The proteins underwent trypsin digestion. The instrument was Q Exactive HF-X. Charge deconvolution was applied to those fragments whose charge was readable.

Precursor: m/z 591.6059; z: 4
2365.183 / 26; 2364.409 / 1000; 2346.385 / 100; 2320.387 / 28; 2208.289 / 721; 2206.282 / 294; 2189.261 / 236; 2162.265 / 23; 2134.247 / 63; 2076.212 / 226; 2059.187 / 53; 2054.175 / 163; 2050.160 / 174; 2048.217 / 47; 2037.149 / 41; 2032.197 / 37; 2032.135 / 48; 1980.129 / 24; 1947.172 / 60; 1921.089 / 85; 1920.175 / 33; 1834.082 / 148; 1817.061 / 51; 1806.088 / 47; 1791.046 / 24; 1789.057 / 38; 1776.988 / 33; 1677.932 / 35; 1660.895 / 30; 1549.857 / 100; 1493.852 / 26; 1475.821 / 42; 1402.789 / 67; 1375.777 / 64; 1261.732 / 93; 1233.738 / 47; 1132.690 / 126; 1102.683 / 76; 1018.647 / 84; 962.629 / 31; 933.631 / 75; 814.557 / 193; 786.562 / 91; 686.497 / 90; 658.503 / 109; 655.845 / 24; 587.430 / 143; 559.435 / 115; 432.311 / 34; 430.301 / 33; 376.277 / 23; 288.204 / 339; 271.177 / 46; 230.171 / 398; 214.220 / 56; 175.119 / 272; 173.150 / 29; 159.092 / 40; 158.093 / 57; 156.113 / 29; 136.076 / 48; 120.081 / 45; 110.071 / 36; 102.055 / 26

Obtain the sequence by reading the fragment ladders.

The precursor ion (m/z 591.6059, charge 4+) has a neutral mass of 2362.394 Da.

Beginning at water plus a proton (19.018), read the y ions from the C-terminus:
y1 175.119: +156.101 = R
y2 288.204: +113.085 = L/I
y? 1102.683: +814.479 = a gap, left open
y? 1402.789: +300.106 = perhaps H + Y, or N + W (order unknown)
y? 1549.857: +147.068 = F
y? 1776.988: +227.131 = perhaps A + R, or L/I + N, or Q + V (order unknown)
From the final y ion to the whole peptide (MH+): 586.41 = K(+229.16) with the terminal +229.16

b ladder, starting at 1.007 for a proton, read from the N-terminus:
b1 587.430: +586.423 = K(+229.16) with the terminal +229.16
b2 686.497: +99.067 = V
b3 814.557: +128.060 = Q
b5 1018.647: +204.090 = perhaps F + G (order unknown)
b6 1132.690: +114.043 = N
b7 1261.732: +129.042 = E
b8 1375.777: +114.045 = N
b10 1834.082: +458.305 = perhaps K(+229.16) + T (order unknown)
b11 1947.172: +113.090 = L/I
b12 2076.212: +129.040 = E
The gap from the last b ion to the whole peptide (MH+, less water) is 269.18, which corresponds to perhaps L/I + R (order unknown)

From b 1018.647, y 1402.789 and the neutral mass: 57.03 = G

Sequence with mass gaps: [TMT6plex]-K[TMT6plex]VQFGNEN<458.305>LELR. I and L are not distinguished.

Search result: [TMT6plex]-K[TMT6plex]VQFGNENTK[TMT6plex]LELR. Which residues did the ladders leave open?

458.305 = TK[TMT6plex] (calculated 458.306)
Total: 2362.394 Da calculated, 2362.394 Da from the precursor.

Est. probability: 0.99
Peak labels: Imm-E 102.055, Imm-F 120.081, y1-NH3 158.093, y1 175.119, whole tag 230.171, y2-NH3 271.177, y2 288.204, a1 559.435, b1 587.430, a2 658.503, b2 686.497, a3 786.562, b3 814.557, b5 1018.647, y7 1102.683, b6 1132.690, a7 1233.738, b7 1261.732, b8 1375.777, y10 1402.789, y11 1549.857, y12-NH3 1660.895, y13 1776.988, a10 1806.088, b10-NH3 1817.061, b10 1834.082, b11 1947.172, a12 2048.217, b12-NH3 2059.187, b12 2076.212